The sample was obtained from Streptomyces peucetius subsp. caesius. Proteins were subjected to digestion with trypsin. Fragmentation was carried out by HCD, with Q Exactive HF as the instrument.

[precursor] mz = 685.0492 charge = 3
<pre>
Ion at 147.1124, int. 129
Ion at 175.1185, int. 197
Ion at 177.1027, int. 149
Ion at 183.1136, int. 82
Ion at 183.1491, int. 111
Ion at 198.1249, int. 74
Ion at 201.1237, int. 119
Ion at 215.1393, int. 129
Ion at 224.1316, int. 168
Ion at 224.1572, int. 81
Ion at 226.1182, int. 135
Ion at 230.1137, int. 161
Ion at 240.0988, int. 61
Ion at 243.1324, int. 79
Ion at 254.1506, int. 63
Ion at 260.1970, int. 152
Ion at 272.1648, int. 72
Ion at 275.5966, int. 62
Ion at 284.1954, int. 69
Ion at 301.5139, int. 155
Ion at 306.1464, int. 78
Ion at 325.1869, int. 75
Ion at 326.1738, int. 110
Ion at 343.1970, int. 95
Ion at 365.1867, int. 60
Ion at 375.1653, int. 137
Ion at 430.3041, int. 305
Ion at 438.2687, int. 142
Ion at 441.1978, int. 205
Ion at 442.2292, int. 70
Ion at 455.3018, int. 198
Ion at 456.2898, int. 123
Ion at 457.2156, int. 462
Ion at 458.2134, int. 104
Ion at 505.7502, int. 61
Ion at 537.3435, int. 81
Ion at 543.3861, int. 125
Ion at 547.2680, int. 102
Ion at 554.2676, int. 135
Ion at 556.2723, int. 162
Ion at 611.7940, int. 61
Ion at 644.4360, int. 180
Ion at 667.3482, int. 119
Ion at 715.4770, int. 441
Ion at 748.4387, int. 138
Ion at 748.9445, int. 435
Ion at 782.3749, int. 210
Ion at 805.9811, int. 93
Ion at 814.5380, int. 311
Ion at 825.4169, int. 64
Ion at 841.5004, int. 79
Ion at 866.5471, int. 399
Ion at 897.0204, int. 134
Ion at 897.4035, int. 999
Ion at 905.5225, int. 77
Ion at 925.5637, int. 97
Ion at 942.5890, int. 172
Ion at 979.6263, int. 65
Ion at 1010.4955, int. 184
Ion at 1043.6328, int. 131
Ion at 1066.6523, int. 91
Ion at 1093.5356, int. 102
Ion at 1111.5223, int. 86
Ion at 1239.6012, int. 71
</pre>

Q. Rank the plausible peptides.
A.
1. NRGEPLDDLTQVATIGLIK	0.99

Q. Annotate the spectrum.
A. 897.4035 [b8], 457.2156 [b4], 715.4770 [y7], 814.5380 [y8], 430.3041 [y4], 782.3749 [b7], 441.1978 [int PLDD], 1010.4955 [b9], 644.4360 [y6], 942.5890 [y9], 556.2723 [b10(2+)], 230.1137 [int TQ], 260.1970 [y2], 554.2676 [b5], 1043.6328 [y10], 147.1124 [y1], 215.1393 [int LT], 543.3861 [y5], 667.3482 [b6], 547.2680 [b10-H2O(2+)], 1093.5356 [b10-H2O], 925.5637 [y9-NH3], 343.1970 [int LTQ], 1111.5223 [b10], 325.1869 [int LTQ-H2O], 1239.6012 [b11], 284.1954 [int IGL], 611.7940 [b11-NH3(2+)], 505.7502 [b9(2+)]

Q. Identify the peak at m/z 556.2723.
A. The m/z 556.2723 peak is b10(2+), meaning the first 10 residues (NRGEPLDDLT), charge 2+.

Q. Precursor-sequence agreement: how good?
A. Theory gives m/z 685.0478; the error is then +2.1 ppm.

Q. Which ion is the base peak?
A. That's b8 at m/z 897.4035, in other words the first 8 residues (NRGEPLDD), charge 1+.